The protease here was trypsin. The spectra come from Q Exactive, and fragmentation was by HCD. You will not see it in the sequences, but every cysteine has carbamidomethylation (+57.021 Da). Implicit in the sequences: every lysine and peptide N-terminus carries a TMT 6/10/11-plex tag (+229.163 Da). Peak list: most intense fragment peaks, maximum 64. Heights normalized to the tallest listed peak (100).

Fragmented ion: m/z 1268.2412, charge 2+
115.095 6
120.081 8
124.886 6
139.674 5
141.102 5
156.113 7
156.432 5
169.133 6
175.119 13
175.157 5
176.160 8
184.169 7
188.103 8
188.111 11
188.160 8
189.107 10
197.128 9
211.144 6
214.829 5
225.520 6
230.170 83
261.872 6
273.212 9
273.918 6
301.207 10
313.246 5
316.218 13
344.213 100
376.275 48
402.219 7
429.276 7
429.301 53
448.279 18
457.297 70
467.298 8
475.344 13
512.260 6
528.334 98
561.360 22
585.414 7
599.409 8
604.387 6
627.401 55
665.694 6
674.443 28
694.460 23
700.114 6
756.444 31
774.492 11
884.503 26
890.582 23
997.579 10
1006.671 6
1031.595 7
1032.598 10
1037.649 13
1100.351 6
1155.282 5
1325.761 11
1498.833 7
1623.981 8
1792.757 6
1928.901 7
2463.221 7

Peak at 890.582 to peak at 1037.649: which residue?
Difference 147.067, in line with phenylalanine (F) (residue mass 147.068).

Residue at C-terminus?
R, arginine.

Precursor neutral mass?
Mass (neutral) 2534.468 Da, computed as (m/z − 1.00728) × 2.

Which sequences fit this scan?
NLAVEQLTLSAEFPVPLPVLR (confidence 99%)

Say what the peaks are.
120.081 (imm F) | 169.133 (PV-CO internal) | 175.119 (y1) | 197.128 (PV internal) | 211.144 (PL internal) | 230.170 (intact tag) | 316.218 (a1) | 344.213 (b1) | 429.301 (a2) | 457.297 (b2) | 467.298 (y4-NH3) | 528.334 (b3) | 599.409 (a4) | 627.401 (b4) | 694.460 (y6) | 756.444 (b5) | 884.503 (b6) | 890.582 (y8) | 997.579 (b7) | 1037.649 (y9) | 1498.833 (b12)

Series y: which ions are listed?
y1, y6, y8 and y9.

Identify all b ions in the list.
b1, b2, b3, b4, b5, b6, b7 and b12.